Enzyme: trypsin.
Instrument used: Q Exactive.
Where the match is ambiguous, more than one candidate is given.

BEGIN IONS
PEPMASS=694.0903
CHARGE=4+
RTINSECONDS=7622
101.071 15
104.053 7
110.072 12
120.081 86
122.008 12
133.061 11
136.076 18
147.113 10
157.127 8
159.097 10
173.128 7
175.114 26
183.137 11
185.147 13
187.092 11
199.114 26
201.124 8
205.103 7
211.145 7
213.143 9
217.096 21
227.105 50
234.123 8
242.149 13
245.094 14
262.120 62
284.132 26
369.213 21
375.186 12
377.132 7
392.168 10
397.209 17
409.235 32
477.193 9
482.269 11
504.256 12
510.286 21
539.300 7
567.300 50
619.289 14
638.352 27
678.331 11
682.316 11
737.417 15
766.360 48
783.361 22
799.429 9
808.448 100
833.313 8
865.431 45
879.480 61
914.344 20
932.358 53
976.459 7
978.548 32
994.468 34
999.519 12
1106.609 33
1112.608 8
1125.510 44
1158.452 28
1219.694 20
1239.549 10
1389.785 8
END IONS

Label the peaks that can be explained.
{"y3": 409.235, "y4": 510.286, "y7": 808.448, "y8": 879.480, "y9": 978.548, "y10": 1106.609, "y11": 1219.694, "y13": 1389.785, "y15+++": 539.300, "b2": 201.124, "b6": 567.300, "b7": 682.316, "b8": 783.361, "b9": 932.358, "b11": 1158.452, "y6-NH3": 678.331, "y15-H2O++": 799.429, "b9-H2O": 914.344, "a2": 173.128, "int(PEGL)": 397.209, "int(PEGLLQ)": 638.352, "immonium Q": 101.071, "immonium H": 110.072}

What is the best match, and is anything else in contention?
VTATHGDTC[Methylthio]PEPEGLLQVALQGTPHR
ID confidence: firm, 99%